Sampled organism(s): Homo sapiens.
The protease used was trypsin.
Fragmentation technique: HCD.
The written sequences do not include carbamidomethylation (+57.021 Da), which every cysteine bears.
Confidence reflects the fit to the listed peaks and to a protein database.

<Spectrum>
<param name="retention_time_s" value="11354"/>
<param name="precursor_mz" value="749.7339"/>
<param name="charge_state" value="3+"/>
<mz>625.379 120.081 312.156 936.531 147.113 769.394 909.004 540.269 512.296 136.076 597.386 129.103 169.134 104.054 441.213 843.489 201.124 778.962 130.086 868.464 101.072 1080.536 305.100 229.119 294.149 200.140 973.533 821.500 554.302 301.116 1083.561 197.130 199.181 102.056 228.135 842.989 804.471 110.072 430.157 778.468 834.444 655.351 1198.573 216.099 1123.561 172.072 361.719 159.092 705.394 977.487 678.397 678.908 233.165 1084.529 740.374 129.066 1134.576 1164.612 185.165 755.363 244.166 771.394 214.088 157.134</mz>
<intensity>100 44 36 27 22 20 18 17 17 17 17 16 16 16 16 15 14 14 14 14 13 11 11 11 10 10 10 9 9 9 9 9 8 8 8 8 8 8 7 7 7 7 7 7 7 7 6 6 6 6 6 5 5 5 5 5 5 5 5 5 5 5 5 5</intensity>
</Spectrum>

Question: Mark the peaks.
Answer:
147.11  y1
294.15  y2
441.21  y3
554.30  y4
655.35  y5
769.39  y6
868.46  y7
1083.56  y9
1198.57  y10
512.30  b5
625.38  b6
361.72  b7++
821.50  b8
936.53  b9
129.10  y1-H2O
130.09  y1-NH3
705.39  y6-CH4SO
1134.58  y10-CH4SO
804.47  b8-NH3
597.39  a6
169.13  internal PV-CO
197.13  internal PV
200.14  internal QV-CO
201.12  internal DL-CO
216.10  internal SQ
228.14  internal QV
229.12  internal DL
312.16  internal PVD
540.27  internal PVDLD
101.07  immonium Q
104.05  immonium M
120.08  immonium F

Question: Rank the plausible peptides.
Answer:
  NRGIAIPVDLDSQVNTLFM(ox)K: 99%

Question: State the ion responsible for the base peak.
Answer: Ion b6 is the peak at m/z 625.379: the first 6 residues (NRGIAI), charge 1+.

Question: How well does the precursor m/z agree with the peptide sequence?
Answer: m/z (calc) = 749.7316; error = +3.1 ppm.